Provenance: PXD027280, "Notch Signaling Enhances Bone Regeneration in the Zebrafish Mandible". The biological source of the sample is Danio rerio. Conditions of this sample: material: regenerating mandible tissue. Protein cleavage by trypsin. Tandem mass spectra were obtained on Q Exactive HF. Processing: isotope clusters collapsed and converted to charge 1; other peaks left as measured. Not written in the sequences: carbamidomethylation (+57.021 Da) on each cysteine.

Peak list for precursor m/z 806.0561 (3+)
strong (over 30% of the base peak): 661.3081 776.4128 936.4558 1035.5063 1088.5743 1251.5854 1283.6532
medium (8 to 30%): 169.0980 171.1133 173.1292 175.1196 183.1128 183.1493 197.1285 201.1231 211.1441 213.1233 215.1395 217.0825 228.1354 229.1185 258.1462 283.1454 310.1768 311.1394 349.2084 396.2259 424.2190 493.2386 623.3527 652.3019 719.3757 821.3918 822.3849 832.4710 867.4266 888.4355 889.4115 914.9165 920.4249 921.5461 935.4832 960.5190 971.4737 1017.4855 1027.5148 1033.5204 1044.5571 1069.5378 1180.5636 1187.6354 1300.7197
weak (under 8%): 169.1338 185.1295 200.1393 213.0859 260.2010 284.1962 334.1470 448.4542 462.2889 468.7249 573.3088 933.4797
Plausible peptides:
1. MTTLFCINALSEVCGQEITTK	probable
PTMs: only the fixed ones; Formula: C102H170N26O35S3; Error: -0.8 ppm; Matched intensity: 23%; Bonds covered: 8 of 20; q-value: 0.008; From protein: Protein phosphatase 2, regulatory subunit A, beta a (ppp2r1ba, A5PMV7); Position in protein: 499-519; Organism: Danio rerio; Precursor neutral mass: 2415.146 Da; Residues the ladder does not order: M1-T3, L4-I7, N8-L10, S11-E12, G15-E17, T19-K21
What each peak is:
y3: 349.21
y4: 462.29
y7: 776.41
y8: 936.46
y8^2: 468.72
y9: 1035.51
y11: 1251.59
b3: 334.15
b7: 867.43
y9-H2O: 1017.49
y18-NH3^2: 1033.52